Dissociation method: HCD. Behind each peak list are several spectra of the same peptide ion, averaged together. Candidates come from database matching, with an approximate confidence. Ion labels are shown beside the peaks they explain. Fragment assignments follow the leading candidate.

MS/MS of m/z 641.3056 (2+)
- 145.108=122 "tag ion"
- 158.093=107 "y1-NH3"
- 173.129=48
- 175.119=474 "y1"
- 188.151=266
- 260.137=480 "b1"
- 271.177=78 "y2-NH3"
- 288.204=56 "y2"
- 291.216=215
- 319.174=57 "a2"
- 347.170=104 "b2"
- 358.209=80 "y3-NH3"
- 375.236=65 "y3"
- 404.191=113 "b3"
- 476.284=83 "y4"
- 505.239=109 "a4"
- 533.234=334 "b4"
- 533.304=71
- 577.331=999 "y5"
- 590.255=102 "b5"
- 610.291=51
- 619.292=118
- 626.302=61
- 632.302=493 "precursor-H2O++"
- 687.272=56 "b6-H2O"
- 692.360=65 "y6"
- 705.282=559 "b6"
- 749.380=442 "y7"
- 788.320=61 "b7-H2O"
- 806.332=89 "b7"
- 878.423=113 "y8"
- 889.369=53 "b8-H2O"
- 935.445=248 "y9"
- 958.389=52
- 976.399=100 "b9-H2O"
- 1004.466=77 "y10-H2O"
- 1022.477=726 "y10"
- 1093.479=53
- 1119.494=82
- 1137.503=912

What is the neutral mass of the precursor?
1280.597 Da. Working: subtract the proton mass 1.00728 from the m/z, then multiply by 2.

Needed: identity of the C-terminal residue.
Residue: arginine (R).

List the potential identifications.
(itraq4)-DSGEGDTTSLR
ID confidence: 0.99

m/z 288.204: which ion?
That peak, m/z 288.204, is y2: the last 2 residues (LR), charge 1+.

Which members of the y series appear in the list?
y1, y2, y3, y4, y5, y6, y7, y8, y9 and y10.